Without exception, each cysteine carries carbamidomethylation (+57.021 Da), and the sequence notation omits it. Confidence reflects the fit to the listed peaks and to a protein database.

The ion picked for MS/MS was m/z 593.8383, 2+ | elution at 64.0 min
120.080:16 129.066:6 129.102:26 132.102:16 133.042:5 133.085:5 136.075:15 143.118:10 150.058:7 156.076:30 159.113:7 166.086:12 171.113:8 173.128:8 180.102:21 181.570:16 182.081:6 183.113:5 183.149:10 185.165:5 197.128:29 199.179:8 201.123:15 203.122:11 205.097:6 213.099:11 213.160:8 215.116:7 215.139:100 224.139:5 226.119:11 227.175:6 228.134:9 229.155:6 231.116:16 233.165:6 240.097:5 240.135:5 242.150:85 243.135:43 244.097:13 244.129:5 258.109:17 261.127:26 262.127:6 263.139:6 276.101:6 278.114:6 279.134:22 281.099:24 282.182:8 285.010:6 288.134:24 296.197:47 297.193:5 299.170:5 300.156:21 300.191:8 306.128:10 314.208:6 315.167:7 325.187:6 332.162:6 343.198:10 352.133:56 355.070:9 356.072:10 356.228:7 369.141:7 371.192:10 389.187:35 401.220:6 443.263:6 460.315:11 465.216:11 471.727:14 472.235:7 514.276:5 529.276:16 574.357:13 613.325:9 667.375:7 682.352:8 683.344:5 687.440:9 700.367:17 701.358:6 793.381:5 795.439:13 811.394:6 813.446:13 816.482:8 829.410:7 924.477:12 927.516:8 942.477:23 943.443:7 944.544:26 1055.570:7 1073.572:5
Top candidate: LEGAEINKSLL
P(correct): 99%
Elemental formula: C52H91N13O18
Calculated monoisotopic mass: 1185.6605 Da
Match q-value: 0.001
Observed mass: 1185.662 Da
Cleavage: one end was not made by the enzyme
Fragment ions: 132.102 [y1]; 215.139 [a2]; 227.175 [y2-H2O]; 240.097 [int. EGA-H2O]; 243.135 [b2]; 258.109 [int. EGA]; 300.156 [b3]; 314.208 [y3-H2O]; 343.198 [a4]; 356.228 [int. INK]; 371.192 [b4]; 443.263 [int. INKS]; 460.315 [y4]; 574.357 [y5]; 613.325 [b6]; 687.440 [y6]; 816.482 [y7]; 924.477 [b9-H2O]; 927.516 [y9-NH3]; 942.477 [b9]; 944.544 [y9]; 1055.570 [b10]; 1073.572 [y10]

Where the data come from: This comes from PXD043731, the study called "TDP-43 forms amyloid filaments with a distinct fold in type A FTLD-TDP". The biological source of the sample is Homo sapiens. Proteolysis was carried out with chymotrypsin. The mass spectrometer used was Orbitrap Eclipse, with HCD as the fragmentation method.